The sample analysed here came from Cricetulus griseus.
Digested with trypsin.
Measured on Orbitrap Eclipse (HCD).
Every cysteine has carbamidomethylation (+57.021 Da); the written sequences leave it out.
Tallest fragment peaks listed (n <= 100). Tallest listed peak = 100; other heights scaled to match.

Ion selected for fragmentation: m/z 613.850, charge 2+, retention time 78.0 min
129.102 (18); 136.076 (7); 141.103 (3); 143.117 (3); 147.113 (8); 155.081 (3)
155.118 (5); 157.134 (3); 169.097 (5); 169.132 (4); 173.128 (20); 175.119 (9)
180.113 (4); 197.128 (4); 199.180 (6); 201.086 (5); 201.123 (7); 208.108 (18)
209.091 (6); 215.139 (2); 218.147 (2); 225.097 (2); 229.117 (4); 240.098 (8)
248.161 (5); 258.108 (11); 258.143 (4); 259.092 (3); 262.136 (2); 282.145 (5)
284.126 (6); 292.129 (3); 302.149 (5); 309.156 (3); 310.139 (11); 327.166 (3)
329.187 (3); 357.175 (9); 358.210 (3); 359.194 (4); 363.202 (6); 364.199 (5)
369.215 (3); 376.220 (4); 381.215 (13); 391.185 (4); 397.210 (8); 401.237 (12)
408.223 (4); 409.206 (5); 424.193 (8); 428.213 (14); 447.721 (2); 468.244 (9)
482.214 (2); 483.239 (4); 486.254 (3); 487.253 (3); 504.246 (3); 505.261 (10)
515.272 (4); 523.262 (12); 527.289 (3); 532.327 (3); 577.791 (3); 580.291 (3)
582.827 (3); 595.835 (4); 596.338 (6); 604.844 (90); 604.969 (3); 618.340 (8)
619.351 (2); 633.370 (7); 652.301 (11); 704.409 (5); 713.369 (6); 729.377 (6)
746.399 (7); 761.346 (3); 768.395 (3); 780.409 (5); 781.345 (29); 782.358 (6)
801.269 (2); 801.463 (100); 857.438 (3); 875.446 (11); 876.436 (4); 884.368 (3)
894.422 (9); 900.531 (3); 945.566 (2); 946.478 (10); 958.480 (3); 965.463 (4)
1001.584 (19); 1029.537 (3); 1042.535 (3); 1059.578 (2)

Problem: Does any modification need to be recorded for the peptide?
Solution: None to report.

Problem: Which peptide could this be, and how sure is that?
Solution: QPTVPATMLIR
Probability: 99%

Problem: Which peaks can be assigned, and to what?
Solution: {"y1": 175.119, "b2-H2O": 208.108, "b2-NH3": 209.091, "b3-H2O": 309.156, "b3-NH3": 310.139, "b3": 327.166, "int TVPA": 369.215, "y7++": 401.237, "b4-H2O": 408.223, "b4-NH3": 409.206, "y4": 532.327, "prec-H2O++": 604.844, "y5": 633.370, "y6": 704.409, "y7": 801.463, "y8": 900.531, "y9": 1001.584}
Probably mixed in: HSQAVEELAEQLEQTK, 3+, precursor 613.97. Ions: y1 147.113, b2 225.097, y2 248.161, y3 376.220, b4 424.193, y4 505.261, b5 523.262, y5 618.340, b6 652.301, y6 746.399, b7 781.345, y7 875.446, y8 946.478, b9 965.463